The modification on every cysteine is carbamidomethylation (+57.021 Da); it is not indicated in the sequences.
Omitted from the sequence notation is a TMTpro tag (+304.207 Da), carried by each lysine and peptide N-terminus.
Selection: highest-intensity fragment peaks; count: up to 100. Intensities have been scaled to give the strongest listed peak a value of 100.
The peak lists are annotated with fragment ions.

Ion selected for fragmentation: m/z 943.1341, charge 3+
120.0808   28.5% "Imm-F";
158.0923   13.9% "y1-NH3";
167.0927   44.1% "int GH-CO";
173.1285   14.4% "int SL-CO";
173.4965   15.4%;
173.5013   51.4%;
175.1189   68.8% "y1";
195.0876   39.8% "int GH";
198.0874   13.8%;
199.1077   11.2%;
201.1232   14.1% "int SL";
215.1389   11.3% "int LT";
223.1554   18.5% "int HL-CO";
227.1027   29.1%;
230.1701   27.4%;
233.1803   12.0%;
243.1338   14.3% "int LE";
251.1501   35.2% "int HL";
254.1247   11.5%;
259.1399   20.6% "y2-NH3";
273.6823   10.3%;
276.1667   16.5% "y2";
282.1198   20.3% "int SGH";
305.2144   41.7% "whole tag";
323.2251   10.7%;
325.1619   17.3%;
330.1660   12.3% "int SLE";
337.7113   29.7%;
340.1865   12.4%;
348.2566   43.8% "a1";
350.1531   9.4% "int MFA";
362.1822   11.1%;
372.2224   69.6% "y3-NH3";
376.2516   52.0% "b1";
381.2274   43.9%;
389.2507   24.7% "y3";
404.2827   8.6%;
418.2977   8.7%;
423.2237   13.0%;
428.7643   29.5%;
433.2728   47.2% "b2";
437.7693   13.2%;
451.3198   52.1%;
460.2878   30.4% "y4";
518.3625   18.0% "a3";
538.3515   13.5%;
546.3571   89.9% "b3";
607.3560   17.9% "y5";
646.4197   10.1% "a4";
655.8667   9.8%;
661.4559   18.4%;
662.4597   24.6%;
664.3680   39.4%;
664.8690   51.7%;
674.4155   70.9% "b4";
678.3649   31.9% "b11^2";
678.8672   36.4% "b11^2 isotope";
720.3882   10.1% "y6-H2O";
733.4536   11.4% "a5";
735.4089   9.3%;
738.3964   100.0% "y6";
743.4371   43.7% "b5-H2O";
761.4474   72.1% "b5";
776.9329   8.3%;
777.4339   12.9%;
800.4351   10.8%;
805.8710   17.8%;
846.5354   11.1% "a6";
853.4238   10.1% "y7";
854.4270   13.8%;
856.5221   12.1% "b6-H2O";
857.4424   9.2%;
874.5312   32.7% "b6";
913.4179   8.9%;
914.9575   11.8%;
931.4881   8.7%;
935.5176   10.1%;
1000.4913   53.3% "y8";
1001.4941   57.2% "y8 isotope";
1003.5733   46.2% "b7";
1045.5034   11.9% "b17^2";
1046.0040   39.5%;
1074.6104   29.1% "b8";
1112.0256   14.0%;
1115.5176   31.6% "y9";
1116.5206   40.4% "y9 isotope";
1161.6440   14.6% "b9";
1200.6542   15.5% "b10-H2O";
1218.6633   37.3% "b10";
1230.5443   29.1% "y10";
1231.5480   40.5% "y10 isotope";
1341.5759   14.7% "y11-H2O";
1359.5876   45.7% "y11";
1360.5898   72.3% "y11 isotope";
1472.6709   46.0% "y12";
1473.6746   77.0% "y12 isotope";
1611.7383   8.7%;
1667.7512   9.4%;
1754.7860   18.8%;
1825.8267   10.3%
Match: AGLQSLEASGHLEDDFDMFALTR [99%]
Elemental formula: C117[13C]7H192N30[15N]2O41S; Precursor neutral mass: 2826.380 Da

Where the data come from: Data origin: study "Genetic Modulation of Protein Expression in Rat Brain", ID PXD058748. Sample organism: Rattus norvegicus. Cleaved with trypsin. Spectra were acquired by HCD fragmentation; the instrument was Orbitrap Fusion.